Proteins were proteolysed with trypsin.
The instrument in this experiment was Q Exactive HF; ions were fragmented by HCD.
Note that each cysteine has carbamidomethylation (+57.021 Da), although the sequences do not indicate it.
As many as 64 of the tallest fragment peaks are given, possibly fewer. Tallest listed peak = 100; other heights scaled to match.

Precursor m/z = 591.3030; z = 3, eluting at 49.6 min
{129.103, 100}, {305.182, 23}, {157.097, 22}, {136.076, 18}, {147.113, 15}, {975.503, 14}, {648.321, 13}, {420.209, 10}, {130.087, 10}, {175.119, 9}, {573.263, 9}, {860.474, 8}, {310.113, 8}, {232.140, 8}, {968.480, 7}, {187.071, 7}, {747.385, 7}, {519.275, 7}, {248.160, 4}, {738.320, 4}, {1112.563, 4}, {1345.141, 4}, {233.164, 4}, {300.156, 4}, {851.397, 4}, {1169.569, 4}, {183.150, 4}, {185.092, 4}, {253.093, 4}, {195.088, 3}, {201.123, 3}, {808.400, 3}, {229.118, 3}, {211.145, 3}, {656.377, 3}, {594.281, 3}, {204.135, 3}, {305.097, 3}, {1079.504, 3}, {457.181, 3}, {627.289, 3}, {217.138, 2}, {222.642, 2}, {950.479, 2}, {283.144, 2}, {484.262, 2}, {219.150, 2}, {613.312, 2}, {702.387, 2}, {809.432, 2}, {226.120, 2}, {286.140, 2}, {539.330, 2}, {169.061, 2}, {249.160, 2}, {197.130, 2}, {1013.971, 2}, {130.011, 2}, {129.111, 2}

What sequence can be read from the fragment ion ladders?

The precursor ion at m/z 591.3030 carries charge 3+, so its neutral mass is 1770.887 Da.

The y-ion series, read from the C-terminus, with a start of 19.018 (water plus a proton):
y1 147.113: +128.095 = K
y2 248.160: +101.047 = T
y3 305.182: +57.022 = G
y4 420.209: +115.027 = maybe D
y5 519.275: +99.066 = V
y6 648.321: +129.046 = E
y7 747.385: +99.064 = V
y8 860.474: +113.089 = L/I
y9 975.503: +115.029 = D
y10 1112.563: +137.060 = H
y11 1169.569: +57.006 = G
From the end of the y ladder to the whole peptide (MH+): 602.33 = an unread stretch

Here is the b series, read from the N-terminus and starting from a proton (1.007):
b? 157.097: +156.090 = perhaps R, or G + V (order unknown)
b? 286.140: +129.043 = E

From b 286.140, y 1169.569 and the neutral mass: 317.19 = an unread stretch

These singly charged ions give only part of the sequence: [gap 156.090]E[gap 317.19]GHDLVEV[gap 115.027]GTK. Leu and Ile weigh the same, so both are written L.

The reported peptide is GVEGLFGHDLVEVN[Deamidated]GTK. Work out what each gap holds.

- GV: calculated 156.090, observed 156.090
- GLF: calculated 317.174, observed 317.19
- N[Deamidated]: calculated 115.027, observed 115.027
The whole peptide comes to 1770.879 Da, against 1770.887 measured.

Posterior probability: 99%
Identified fragments: 147.113: y1, 248.160: y2, 305.182: y3, 420.209: y4, 519.275: y5, 648.321: y6, 747.385: y7, 860.474: y8, 975.503: y9, 1112.563: y10, 1169.569: y11, 808.400: y15^2, 157.097: b2, 286.140: b3, 130.087: y1-NH3, 129.103: a2, 169.061: EG-H2O internal, 187.071: EG internal, 195.088: GH internal, 201.123: VE-CO internal, 229.118: VE internal, 253.093: HD internal, 300.156: EGL internal, 310.113: GHD internal, 457.181: FGHD internal